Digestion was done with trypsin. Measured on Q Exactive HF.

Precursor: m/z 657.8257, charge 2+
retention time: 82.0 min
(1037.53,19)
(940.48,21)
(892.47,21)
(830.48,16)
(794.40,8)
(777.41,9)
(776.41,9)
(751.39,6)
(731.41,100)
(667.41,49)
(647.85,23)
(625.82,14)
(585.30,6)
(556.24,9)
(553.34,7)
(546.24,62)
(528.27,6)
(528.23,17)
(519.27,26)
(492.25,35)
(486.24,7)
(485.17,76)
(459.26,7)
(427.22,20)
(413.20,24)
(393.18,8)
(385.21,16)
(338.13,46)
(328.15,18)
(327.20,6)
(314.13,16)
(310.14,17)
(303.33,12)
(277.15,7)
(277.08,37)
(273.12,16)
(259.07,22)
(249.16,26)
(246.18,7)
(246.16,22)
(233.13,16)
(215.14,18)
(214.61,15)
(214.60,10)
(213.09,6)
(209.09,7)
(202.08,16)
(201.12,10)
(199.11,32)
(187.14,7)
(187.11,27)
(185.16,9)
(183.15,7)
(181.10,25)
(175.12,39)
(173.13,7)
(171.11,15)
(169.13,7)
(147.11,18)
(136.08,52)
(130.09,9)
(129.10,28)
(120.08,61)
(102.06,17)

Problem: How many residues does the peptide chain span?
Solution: 11 residues.

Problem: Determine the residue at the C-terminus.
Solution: K (lysine).

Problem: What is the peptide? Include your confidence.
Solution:
  (pyro)-QPEM(ox)VPM(ox)LQVK, near certain, 99%

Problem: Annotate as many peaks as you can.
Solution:
m/z 147.11: y1
m/z 246.18: y2
m/z 731.41: y6
m/z 830.48: y7
m/z 209.09: b2
m/z 338.13: b3
m/z 485.17: b4
m/z 129.10: y1-H2O
m/z 130.09: y1-NH3
m/z 667.41: y6-CH4SO
m/z 181.10: a2
m/z 310.14: a3
m/z 625.82: p-CH4SO++
m/z 486.24: PM(ox)LQ internal
m/z 102.06: imm E

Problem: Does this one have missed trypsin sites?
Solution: No, none.

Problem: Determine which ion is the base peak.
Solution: The peak at m/z 731.41 belongs to y6, i.e. the last 6 residues (PMLQVK), charge 1+.

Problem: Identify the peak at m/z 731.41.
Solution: mz=731.41; ion=y6; description=the last 6 residues (PMLQVK), charge 1+

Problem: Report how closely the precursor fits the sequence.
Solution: The mass error is +0.7 ppm, as the calculated m/z is 657.8252.